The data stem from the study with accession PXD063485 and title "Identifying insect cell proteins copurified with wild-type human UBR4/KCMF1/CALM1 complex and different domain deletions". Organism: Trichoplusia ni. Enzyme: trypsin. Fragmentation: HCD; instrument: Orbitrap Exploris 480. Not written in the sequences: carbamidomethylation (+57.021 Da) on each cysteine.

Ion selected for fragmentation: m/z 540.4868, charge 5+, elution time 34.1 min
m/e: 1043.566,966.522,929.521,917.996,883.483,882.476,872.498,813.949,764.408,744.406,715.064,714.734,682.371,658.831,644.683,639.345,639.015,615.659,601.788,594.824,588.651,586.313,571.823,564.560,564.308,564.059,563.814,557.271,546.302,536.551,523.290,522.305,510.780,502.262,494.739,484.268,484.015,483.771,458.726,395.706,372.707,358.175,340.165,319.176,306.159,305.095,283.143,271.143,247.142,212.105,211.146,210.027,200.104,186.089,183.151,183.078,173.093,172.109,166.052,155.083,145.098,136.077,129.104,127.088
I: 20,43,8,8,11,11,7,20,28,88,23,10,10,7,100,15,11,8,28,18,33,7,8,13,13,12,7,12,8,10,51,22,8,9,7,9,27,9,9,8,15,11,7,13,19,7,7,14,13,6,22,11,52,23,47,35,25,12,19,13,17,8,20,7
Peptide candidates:
* AQATGQPLPAHVFTHVNGKPTNISGR | 0.99
Modifications: none | Bond coverage: 16 of 25 | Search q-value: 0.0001 | From protein: Metastasis-associated protein MTA3 (LOC113504993, A0A7E5WRR6) | Protein positions: 737-762 | Observed mass: 2697.398 Da
Ion assignments: 145.098 (internal AT-CO); 155.083 (internal AT-H2O); 172.109 (a2); 173.093 (internal AT); 183.078 (b2-NH3); 183.151 (internal PL-CO); 186.089 (internal GQ); 200.104 (b2); 211.146 (internal PL); 271.143 (b3); 283.143 (internal GQP); 306.159 (internal PAH); 319.176 (y3); 358.175 (internal QATG); 372.707 (y7²⁺); 546.302 (y5); 557.271 (b6); 571.823 (y11²⁺); 586.313 (b12²⁺); 588.651 (y16³⁺); 644.683 (y18³⁺); 682.371 (y19³⁺); 714.734 (y20³⁺); 715.064 (y20³⁺ 13C); 744.406 (y7); 764.408 (y14²⁺); 813.949 (y15²⁺); 872.498 (y8); 882.476 (y16²⁺); 917.996 (y17²⁺); 929.521 (y9); 966.522 (y18²⁺); 1043.566 (y10)